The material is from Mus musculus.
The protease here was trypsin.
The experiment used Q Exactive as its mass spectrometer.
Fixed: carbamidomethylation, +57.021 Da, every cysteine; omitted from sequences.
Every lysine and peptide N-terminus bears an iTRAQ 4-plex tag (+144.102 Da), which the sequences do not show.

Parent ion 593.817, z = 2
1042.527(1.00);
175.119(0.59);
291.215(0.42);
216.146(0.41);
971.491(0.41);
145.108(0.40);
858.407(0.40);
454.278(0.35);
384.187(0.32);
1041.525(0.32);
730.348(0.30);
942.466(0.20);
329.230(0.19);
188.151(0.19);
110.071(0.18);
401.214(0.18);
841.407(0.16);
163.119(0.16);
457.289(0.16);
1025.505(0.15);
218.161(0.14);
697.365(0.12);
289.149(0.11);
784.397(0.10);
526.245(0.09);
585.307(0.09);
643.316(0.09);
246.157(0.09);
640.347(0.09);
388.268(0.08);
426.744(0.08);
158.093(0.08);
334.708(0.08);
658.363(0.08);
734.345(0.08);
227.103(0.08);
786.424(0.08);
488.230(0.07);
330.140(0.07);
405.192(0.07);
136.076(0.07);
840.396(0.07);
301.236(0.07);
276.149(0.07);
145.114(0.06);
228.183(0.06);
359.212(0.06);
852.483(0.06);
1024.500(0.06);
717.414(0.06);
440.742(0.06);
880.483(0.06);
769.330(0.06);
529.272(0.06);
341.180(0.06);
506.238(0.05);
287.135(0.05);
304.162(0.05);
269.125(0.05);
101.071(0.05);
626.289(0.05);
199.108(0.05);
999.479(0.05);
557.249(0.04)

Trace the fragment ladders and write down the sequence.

Neutral mass 1185.619 Da (precursor m/z 593.817, 2+).

In the y series, reading runs from the C-terminus and begins at water plus a proton (19.018):
y1 175.119: +156.101 = R
y2 304.162: +129.043 = E
y3 401.214: +97.052 = P
y4 529.272: +128.058 = Q
y5 643.316: +114.044 = N
y6 730.348: +87.032 = S
y7 858.407: +128.059 = Q
y8 971.491: +113.084 = L/I
From the final y ion to the whole peptide (MH+): 215.14 = A with the terminal +144.10

b ions, from the N-terminus, starting at a proton (1.007):
b1 216.146: +215.139 = A with the terminal +144.10
b2 329.230: +113.084 = L/I
b3 457.289: +128.059 = Q
b5 658.363: +201.074 = tentatively N + S, order unknown
b6 786.424: +128.061 = Q
Final b -> MH+ less water: 382.19 = a stretch of undetermined residues

The matching peptide is AIQSNQPER; 1185.622 Da is its calculated mass. Caveat: nothing in these steps tells L from I.

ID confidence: 0.99
Matched peaks:
175.119 y1
216.146 b1
971.491 y8
145.108 whole tag
858.407 y7
384.187 y3-NH3
730.348 y6
329.230 b2
188.151 a1
401.214 y3
457.289 b3
585.307 precursor-NH3^2
643.316 y5
158.093 y1-NH3
658.363 b5
227.103 internal PE
786.424 b6
330.140 internal QSN
840.396 y7-H2O
301.236 a2
529.272 y4
287.135 y2-NH3
304.162 y2
101.071 imm. Q
626.289 y5-NH3
199.108 internal PE-CO